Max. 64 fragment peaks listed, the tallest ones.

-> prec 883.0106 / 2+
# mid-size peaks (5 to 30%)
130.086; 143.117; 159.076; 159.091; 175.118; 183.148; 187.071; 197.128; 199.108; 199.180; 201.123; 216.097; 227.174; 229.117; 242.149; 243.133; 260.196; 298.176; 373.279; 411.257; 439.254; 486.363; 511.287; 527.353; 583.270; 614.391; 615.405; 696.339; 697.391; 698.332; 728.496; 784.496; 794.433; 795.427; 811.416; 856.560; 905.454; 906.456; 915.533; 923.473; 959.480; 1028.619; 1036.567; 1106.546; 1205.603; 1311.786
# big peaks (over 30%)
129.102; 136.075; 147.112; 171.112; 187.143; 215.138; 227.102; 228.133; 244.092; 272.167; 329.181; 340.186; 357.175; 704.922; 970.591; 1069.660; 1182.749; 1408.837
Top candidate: IGGEPEIVNQLEILLK
ID confidence: 99%
Modified residues: none
Formula: C80H137N19O25
Calculated monoisotopic mass: 1764.0033 Da
Intensity explained: 67%
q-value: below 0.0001
Observed mass: 1764.007 Da
Peaks accounted for:
129.10  y1-H2O
130.09  y1-NH3
143.12  a2
147.11  y1
159.08  int(GE-CO)
171.11  b2
187.07  int(GE)
199.11  int(EP-CO)
199.18  int(IL-CO)
215.14  int(EI-CO)
227.10  int(EP)
227.17  int(IL)
228.13  b3
242.15  int(QL)
243.13  int(EI)
244.09  int(GGE)
260.20  y2
329.18  a4
340.19  int(PEI)
357.18  b4
373.28  y3
439.25  int(PEIV)
486.36  y4
583.27  b6
615.41  y5
704.92  y12++
728.50  y6
795.43  b8
970.59  y8
1069.66  y9
1182.75  y10
1311.79  y11
1408.84  y12

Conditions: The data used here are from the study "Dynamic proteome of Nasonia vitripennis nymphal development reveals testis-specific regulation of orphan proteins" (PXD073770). organism=Nasonia vitripennis. Protein cleavage by trypsin. Spectrometer: Q Exactive HF.